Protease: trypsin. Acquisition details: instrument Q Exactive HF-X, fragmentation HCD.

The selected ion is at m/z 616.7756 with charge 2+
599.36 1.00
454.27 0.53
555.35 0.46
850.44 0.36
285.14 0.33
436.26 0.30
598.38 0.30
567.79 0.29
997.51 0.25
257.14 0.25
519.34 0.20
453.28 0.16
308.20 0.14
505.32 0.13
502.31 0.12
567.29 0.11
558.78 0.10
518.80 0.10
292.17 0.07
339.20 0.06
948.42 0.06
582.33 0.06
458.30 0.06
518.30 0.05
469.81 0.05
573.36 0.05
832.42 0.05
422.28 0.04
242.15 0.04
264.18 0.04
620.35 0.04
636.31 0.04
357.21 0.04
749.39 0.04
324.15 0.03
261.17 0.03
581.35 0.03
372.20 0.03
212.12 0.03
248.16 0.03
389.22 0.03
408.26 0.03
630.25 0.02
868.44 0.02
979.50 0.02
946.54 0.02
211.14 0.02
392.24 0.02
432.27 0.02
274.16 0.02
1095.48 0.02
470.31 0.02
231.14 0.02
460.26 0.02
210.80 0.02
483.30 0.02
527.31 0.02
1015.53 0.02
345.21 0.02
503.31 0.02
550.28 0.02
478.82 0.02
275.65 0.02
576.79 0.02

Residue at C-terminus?
R (arginine).

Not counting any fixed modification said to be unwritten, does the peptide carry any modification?
Yes, this peptide carries phosphorylation on T8 and a heavy SILAC label on R9.

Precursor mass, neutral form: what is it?
Result 1231.537 Da; calc: (m/z − 1.00728) × 2.

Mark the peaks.
850.44  y7-H3PO4
285.14  b2
567.79  precursor-H3PO4(2+)
997.51  y8-H3PO4
257.14  a2
505.32  y4-H3PO4
948.42  y7
264.18  y2-H3PO4
620.35  y5-H3PO4
749.39  y6-H3PO4
630.25  b5
392.24  y3-H3PO4
1095.48  y8

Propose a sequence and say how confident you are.
HFTEDIQT[Phospho]R[Label:13C(6)]
Match probability: 99%
Close rivals: none found